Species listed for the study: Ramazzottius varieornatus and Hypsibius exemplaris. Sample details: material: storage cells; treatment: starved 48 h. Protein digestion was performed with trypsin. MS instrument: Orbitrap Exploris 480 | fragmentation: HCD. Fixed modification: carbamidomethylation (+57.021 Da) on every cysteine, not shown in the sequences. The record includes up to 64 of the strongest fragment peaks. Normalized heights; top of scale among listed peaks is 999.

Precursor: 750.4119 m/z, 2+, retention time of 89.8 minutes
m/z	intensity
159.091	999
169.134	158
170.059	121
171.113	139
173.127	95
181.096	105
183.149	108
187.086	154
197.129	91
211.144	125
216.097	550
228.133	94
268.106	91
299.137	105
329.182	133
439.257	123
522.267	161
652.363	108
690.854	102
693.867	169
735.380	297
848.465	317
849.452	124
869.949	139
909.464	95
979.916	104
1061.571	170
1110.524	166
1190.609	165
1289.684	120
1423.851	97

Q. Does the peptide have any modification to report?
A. No, nothing to report.

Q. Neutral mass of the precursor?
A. 1498.809 Da. Working: subtract the proton mass 1.00728 from the m/z, then multiply by 2.

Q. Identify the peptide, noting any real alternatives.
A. IPVENVLGGVGNGFK (0.99)

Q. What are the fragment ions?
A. 522.267: y5, 735.380: y8 +GGV, 848.465: y9 +L, 1061.571: y11 +NV, 1190.609: y12 +E, 1289.684: y13 +V, 693.867: y14²⁺ +P, 211.144: b2 +IP, 439.257: b4 +VE, 652.363: b6 +NV, 183.149: a2, 228.133: internal LGG

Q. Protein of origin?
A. Very long-chain specific acyl-CoA dehydrogenase, mitochondrial (RvY_00377-1, A0A1D1UJX8, Ramazzottius varieornatus), residues 340 to 354; number of other genes with the same peptide: 1.

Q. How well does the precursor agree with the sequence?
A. Since the calculated m/z is 750.4145, the error works out to -3.4 ppm.

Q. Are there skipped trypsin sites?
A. No missed sites.

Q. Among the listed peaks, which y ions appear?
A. y5, y8, y9, y11, y12, y13 and y14.